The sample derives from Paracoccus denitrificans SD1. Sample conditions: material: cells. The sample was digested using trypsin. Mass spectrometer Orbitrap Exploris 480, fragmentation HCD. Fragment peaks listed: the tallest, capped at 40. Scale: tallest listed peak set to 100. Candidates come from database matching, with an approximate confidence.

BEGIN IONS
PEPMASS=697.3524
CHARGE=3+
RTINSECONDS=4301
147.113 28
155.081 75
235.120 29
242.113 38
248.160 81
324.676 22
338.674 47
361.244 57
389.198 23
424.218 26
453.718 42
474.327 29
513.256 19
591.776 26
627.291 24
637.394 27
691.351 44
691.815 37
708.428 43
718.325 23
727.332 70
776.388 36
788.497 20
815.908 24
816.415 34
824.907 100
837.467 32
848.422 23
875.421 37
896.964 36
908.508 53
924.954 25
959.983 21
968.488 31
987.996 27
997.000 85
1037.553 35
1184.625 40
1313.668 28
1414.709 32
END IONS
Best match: PGSVTPHTEFEAEAYILTK 99%
PTMs: none; Elemental formula: C95H144N22O31; Backbone bonds with an ion: 17 of 18; Source protein: Elongation factor Tu (tuf1, A1B002); Protein positions: 293-311; Observed mass: 2089.035 Da; Order not fixed by the main ion series: V4-T5
Ion assignments:
147.11 y1
248.16 y2
361.24 y3
474.33 y4
637.39 y5
708.43 y6
837.47 y7
908.51 y8
1037.55 y9
1184.63 y10
1313.67 y11
1414.71 y12
776.39 y13++
824.91 y14++
968.49 y17++
997.00 y18++
155.08 b2
242.11 b3
338.67 b7++
389.20 b8++
453.72 b9++
591.78 b11++
627.29 b12++
691.82 b13++
727.33 b14++
815.91 y14-H2O++
959.98 y17-NH3++
988.00 y18-H2O++
424.22 b5-H2O
718.33 b14-H2O++
691.35 precursor-H2O+++
235.12 int PH
816.42 y14-H2O++ iso1